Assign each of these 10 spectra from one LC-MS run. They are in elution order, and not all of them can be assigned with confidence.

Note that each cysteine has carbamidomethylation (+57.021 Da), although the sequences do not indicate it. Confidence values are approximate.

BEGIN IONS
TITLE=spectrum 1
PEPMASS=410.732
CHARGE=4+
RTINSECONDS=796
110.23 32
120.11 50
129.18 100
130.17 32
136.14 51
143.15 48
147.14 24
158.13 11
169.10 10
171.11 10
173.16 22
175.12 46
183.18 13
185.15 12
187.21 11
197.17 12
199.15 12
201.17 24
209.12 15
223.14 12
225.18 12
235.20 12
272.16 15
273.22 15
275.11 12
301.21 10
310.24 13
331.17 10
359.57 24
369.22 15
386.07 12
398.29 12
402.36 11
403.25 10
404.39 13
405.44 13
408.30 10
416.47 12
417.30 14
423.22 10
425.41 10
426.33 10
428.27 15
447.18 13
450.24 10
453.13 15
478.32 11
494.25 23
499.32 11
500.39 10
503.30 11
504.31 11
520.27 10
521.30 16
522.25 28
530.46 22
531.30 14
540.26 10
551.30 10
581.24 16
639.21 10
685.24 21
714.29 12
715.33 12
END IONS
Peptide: none found

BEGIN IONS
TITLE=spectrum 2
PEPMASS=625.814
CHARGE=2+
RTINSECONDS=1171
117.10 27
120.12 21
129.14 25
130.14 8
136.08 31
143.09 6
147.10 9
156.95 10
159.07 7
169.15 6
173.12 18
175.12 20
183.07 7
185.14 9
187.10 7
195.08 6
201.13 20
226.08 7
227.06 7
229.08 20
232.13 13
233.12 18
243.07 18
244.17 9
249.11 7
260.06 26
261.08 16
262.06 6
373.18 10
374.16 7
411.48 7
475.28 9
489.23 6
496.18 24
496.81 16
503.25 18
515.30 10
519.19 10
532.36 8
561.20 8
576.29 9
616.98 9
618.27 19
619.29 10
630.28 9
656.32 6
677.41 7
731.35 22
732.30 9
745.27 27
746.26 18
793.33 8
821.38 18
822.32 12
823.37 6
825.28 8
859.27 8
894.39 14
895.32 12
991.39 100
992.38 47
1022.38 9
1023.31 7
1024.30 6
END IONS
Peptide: no reliable match

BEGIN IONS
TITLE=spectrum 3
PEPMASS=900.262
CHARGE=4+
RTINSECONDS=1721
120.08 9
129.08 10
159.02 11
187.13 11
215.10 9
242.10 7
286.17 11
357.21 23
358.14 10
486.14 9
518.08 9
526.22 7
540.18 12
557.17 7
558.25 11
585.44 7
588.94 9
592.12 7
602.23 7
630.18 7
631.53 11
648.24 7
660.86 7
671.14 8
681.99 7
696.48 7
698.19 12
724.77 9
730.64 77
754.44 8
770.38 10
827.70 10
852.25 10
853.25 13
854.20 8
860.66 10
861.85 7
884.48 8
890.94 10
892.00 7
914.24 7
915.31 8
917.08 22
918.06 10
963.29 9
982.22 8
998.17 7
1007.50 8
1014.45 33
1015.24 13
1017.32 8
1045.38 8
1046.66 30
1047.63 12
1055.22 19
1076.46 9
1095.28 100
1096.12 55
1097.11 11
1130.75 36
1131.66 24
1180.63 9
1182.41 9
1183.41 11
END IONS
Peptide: TLAASNPPTPTSTVAPPYTILNEPRPLVTLKPLK (fairly high)
Formula: C165H273N41O48
Calculated monoisotopic mass: 3597.0182 Da
Matched intensity: 46%
Species: Drosophila melanogaster
Assigned peaks: 129.08 = y1-H2O, 187.13 = a2, 215.10 = b2, 242.10 = y2-H2O, 286.17 = b3, 357.21 = y3 or b4, 526.22 = b11²⁺, 540.18 = b6-H2O, 558.25 = b6, 631.53 = y11²⁺, 698.19 = y18³⁺, 730.64 = y19³⁺, 998.17 = y17²⁺, 1014.45 = y28³⁺, 1046.66 = y18²⁺, 1095.28 = y19²⁺, 1130.75 = y20²⁺, 1180.63 = y21²⁺

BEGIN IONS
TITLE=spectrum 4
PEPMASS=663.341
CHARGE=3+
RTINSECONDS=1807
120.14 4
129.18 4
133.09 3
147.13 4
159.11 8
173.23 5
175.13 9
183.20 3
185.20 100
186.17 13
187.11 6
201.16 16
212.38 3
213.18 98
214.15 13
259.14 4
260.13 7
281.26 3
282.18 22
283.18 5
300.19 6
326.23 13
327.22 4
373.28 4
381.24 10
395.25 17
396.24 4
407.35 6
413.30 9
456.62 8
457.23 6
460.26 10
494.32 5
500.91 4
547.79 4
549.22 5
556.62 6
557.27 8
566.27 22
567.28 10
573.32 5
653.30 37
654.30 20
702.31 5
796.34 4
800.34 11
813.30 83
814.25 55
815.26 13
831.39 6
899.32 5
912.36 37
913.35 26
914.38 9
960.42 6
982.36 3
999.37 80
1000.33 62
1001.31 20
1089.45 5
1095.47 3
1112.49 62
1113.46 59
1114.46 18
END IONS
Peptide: DAGKGIEEVEEEELSLLK (high)
Formula: C85H142N20O34
Calculated monoisotopic mass: 1986.9997 Da
Matched intensity: 15%
Species: Drosophila melanogaster
Assigned peaks: 129.18 = y1-H2O, 147.13 = y1, 159.11 = a2, 260.13 = y2, 373.28 = y3, 460.26 = y4, 573.32 = y5, 653.30 = b7-H2O, 654.30 = b7-H2O 13C, 702.31 = y6, 800.34 = b8, 831.39 = y7, 899.32 = b9, 912.36 = b17-H2O²⁺, 960.42 = y8, 1089.45 = y9

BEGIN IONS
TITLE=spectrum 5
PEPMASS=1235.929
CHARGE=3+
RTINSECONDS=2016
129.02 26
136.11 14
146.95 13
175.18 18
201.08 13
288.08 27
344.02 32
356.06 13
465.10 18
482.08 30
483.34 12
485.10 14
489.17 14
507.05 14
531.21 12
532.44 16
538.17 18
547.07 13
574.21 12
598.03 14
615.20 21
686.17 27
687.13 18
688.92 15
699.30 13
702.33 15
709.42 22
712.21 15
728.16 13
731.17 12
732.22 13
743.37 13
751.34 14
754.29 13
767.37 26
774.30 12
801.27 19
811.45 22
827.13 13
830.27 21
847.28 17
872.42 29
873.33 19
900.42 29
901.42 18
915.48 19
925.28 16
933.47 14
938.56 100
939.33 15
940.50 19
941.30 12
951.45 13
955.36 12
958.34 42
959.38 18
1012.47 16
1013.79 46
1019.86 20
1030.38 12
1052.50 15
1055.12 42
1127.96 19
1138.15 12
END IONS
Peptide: unidentified

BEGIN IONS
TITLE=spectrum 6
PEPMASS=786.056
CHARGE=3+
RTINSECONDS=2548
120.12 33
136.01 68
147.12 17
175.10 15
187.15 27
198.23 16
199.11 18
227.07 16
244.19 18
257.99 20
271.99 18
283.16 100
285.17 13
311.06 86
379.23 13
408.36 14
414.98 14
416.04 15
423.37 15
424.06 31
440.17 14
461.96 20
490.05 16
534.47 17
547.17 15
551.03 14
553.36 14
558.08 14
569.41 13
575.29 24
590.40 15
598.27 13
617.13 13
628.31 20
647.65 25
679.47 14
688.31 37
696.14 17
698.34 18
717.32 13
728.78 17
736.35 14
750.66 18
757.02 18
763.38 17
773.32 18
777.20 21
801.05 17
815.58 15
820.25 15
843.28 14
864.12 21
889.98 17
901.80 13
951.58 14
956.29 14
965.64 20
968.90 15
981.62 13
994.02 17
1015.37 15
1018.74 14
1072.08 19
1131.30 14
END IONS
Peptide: no confident match

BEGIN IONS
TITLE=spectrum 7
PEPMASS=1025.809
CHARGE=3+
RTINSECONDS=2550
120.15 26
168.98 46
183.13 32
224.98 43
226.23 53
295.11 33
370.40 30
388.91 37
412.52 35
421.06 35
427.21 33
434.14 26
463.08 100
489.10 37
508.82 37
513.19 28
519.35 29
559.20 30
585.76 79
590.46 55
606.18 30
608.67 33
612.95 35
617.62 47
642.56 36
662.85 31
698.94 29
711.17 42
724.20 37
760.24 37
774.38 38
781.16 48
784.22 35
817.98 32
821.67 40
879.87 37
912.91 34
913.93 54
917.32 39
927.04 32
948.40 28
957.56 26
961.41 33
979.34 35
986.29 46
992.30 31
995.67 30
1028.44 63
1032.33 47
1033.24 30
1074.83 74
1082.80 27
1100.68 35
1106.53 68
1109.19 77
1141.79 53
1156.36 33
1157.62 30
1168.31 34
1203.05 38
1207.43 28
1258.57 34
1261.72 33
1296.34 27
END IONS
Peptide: no reliable match

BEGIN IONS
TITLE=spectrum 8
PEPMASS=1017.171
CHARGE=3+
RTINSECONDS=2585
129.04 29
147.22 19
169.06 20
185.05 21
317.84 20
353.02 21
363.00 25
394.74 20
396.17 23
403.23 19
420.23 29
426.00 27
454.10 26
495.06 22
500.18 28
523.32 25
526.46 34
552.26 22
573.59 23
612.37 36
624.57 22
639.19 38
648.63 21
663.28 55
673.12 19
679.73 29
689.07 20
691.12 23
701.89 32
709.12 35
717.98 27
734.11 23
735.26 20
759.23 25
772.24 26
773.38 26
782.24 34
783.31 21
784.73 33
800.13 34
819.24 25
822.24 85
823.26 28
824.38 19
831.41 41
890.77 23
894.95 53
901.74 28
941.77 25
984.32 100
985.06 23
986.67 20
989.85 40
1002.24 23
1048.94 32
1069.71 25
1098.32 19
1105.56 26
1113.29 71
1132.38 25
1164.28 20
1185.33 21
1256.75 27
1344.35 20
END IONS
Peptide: unidentified

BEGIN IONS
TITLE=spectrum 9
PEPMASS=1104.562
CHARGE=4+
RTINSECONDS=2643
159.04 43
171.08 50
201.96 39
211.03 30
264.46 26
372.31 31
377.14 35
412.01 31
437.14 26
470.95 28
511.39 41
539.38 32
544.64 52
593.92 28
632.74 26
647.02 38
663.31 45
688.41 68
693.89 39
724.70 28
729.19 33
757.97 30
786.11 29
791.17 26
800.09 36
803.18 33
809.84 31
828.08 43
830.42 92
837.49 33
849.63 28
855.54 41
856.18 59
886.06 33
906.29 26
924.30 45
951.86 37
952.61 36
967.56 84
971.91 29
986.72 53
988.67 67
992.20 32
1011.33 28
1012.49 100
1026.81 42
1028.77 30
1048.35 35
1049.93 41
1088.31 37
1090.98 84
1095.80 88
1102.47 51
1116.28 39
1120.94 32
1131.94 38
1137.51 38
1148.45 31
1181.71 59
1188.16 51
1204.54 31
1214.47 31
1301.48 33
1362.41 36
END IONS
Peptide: unassigned

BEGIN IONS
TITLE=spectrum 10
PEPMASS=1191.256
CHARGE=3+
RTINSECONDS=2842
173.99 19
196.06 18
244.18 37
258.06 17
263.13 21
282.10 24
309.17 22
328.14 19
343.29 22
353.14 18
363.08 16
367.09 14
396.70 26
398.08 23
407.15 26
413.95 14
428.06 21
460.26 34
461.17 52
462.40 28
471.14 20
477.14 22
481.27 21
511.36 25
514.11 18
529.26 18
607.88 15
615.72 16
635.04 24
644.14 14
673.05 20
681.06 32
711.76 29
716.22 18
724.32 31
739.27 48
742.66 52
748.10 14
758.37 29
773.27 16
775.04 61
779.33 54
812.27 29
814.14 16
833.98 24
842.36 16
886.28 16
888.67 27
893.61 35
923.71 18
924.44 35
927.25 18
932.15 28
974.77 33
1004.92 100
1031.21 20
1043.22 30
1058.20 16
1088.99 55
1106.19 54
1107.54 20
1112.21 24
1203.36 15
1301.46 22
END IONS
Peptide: no peptide assigned

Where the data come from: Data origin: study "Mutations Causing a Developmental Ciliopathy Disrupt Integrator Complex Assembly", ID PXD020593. The study's record names Drosophila melanogaster and Homo sapiens. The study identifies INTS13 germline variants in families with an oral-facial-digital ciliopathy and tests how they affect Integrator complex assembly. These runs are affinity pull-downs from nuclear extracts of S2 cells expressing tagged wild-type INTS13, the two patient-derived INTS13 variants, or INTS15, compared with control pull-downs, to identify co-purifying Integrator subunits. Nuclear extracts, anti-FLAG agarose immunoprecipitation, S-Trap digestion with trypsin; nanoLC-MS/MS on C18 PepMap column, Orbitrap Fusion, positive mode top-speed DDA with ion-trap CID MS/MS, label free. The proteins had been digested by trypsin. What were the spectra measured on? Orbitrap Fusion. Fragments were measured at unit resolution, so match them within 0.5 m/z.